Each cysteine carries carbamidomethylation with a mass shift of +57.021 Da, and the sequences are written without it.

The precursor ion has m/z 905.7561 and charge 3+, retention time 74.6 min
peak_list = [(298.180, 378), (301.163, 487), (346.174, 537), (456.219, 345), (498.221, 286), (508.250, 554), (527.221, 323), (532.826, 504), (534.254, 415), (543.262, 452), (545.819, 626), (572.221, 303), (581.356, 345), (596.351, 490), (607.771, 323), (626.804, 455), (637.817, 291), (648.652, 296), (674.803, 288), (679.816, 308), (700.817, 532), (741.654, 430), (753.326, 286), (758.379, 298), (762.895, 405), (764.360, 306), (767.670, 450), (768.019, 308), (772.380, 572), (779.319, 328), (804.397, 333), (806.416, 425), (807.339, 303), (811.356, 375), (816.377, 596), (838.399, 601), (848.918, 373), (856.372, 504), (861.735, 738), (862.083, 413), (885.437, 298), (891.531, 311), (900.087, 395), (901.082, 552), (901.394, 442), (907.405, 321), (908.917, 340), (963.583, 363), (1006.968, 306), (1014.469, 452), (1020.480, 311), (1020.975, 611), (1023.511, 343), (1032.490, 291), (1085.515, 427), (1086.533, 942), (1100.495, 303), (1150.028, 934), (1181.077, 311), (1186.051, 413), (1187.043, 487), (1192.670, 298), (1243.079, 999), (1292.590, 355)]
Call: GGHFCGATLIAPNFVMSAAHCVANVN (85%)
Modifications: only the fixed ones; Precursor mass error: -1.9 ppm; Matched intensity: 19%; Bond coverage: 6 of 25; Protein match: Neutrophil elastase (ELANE, P08246); Position in protein: 51-76; Precursor neutral mass: 2714.246 Da; Order taken from the database: G1-L9, I10-A11, P12-H20, N24-N26
Peak annotations: 346.174: y3, 534.254: b11-H2O++, 543.262: b11++, 900.087: precursor-NH3+++, 901.394: b9, 1020.480: b20++, 1020.975: b20++ iso1, 1085.515: b11, 1100.495: b21++, 1150.028: b22++, 1292.590: y24-NH3++

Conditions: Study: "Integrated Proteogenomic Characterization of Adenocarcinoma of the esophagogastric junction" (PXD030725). This sample is of Homo sapiens origin. Proteomic and phosphoproteomic profiling of esophagogastric junction adenocarcinoma tumors and paired normal adjacent tissues from patients. The design supports tumor versus normal adjacent tissue comparisons and comparison of proteomic subtypes among tumors. Proteins were subjected to digestion with trypsin. The measurements were made on autoflex.